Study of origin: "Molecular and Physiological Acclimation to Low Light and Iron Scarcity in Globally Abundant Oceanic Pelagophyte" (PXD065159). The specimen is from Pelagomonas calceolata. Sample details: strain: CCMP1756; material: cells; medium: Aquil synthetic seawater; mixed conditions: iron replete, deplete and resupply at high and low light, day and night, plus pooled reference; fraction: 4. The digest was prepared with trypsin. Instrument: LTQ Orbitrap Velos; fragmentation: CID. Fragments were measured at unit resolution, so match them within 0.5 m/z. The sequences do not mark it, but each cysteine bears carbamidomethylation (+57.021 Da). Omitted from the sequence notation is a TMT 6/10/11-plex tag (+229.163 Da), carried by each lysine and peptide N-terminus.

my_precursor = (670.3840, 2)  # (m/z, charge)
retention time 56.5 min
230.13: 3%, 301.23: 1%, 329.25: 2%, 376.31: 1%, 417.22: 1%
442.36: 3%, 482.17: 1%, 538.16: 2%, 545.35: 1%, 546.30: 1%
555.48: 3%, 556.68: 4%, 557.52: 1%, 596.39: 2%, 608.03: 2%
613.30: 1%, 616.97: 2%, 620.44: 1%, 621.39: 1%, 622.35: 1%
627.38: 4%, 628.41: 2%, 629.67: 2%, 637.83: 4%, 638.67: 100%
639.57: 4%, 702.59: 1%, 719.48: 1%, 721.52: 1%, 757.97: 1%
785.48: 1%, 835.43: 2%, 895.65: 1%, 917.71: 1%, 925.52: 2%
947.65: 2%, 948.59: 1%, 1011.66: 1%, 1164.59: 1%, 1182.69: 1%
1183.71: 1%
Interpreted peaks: 638.67: y5, 442.36: b2, 555.48: b3, 639.57: y5 isotope
Sequence: VLIFSQM[Oxidation]TR, 0.90
PTMs: oxidation on M7
Elemental formula: C57[13C]4H103N14[15N]O16S
Theoretical neutral mass: 1338.7532 Da
Precursor mass error: +0.1 ppm
Cleavages seen: 3 of 8
Precursor neutral mass: 1338.753 Da